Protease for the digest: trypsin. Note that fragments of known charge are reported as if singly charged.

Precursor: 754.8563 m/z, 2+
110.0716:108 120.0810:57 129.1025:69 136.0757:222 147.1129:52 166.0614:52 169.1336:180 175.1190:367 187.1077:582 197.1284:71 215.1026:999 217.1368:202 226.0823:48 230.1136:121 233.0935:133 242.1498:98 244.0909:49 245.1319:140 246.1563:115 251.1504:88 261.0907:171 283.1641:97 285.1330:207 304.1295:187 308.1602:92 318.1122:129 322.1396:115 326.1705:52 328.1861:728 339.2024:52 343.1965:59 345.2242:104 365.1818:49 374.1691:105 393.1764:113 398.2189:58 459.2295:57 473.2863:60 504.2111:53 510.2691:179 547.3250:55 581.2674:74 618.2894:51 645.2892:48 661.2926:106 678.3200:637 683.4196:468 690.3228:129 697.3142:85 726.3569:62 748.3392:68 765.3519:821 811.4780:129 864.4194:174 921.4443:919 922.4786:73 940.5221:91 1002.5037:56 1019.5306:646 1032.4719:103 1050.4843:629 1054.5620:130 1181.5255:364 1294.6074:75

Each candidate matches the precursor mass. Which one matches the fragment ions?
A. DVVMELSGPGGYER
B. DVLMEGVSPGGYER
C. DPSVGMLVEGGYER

It is B, DVLMEGVSPGGYER. The number of matched b and y ions is 5 for A, 13 for B and 3 for C.

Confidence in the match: high, 99%
Annotated peaks:
136.0757 → immonium Y
175.1190 → y1
187.1077 → a2
215.1026 → b2
217.1368 → internal-LM-CO
233.0935 → internal-ME-CO
245.1319 → internal-LM
261.0907 → internal-ME
318.1122 → internal-MEG
328.1861 → b3
459.2295 → b4
504.2111 → internal-PGGYE
581.2674 → y5
645.2892 → b6
661.2926 → y6-NH3
678.3200 → y6
765.3519 → y7
864.4194 → y8
921.4443 → y9
1032.4719 → y10-H2O
1050.4843 → y10
1181.5255 → y11
1294.6074 → y12